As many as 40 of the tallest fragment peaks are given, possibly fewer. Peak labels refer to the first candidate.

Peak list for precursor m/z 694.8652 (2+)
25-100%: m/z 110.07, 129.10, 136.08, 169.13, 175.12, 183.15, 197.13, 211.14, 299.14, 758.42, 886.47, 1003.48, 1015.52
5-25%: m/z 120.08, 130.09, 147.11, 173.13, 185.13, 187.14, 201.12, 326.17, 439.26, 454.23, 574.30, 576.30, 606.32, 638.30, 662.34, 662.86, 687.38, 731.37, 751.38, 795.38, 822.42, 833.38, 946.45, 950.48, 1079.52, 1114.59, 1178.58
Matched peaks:
  175.12 y1
  638.30 y5
  751.38 y6
  822.42 y7
  950.48 y8
  1079.52 y9
  1178.58 y10
  211.14 b2
  439.26 b4
  574.30 y5-CH4SO
  687.38 y6-CH4SO
  886.47 y8-CH4SO
  1015.52 y9-CH4SO
  1114.59 y10-CH4SO
  183.15 a2
  326.17 internal PVE
  454.23 internal PVEQ
Peptide matches:
#1 LPVEQAITNTM[+15.9949]R	99%
Formula: C58H101N17O20S | Theoretical neutral mass: 1387.7130 Da | Precursor mass error: +2.1 ppm | Explained intensity: 42% | Bonds covered: 7 of 11 | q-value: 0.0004 | Measured neutral mass: 1387.716 Da | Stretches of unproven order: L1-P2, T8-M11

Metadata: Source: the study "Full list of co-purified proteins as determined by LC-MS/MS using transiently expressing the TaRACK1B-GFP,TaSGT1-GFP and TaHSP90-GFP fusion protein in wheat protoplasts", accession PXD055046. In terms of species, the sample is from Triticum aestivum. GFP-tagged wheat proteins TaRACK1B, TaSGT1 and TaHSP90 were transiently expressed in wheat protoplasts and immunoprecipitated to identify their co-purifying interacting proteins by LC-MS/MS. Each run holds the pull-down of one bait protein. The sample: material: protoplasts; genotype: transient expression of TaSGT1-GFP; treatment: bait TaSGT1-GFP; time: 16 h after transfection; extract: immunoprecipitation eluate. Digested with trypsin. Fragmentation technique: HCD.